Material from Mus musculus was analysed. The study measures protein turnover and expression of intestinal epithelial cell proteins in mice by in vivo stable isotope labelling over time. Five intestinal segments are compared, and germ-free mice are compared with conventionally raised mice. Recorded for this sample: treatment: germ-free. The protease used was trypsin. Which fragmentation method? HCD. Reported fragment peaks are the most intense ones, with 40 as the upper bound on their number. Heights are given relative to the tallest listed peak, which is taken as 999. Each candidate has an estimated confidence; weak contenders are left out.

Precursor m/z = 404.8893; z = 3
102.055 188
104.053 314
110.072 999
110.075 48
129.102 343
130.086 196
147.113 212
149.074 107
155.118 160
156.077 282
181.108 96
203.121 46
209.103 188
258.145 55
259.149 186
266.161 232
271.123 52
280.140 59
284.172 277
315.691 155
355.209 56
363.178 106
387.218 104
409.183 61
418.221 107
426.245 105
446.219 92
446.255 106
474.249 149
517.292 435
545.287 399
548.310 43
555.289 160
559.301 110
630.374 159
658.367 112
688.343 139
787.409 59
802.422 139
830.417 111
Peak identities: {"147.113": "y1", "284.172": "y2", "355.209": "y3", "426.245": "y4", "555.289": "y5", "387.218": "b3", "474.249": "b4", "545.287": "b5", "658.367": "b6", "787.409": "b7", "129.102": "y1-H2O", "130.086": "y1-NH3", "266.161": "y2-H2O", "203.121": "a2", "446.255": "a4", "517.292": "a5", "630.374": "a6", "181.108": "int(AH-CO)", "209.103": "int(AH)", "280.140": "int(AAH)", "409.183": "int(EAAH)", "446.219": "int(MRSA)", "102.055": "E immonium", "104.053": "M immonium", "110.072": "H immonium"}
Sequence: VMRSALEAAHK
Match probability: 99%
Modifications: none
Error: +1.3 ppm
Explained intensity: 74%
Backbone bonds with an ion: 8 of 10
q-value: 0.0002
Protein match: Alcohol dehydrogenase class-3 (Adh5, P28474)
Residues: 274-284
Stretches of unproven order: V1-R3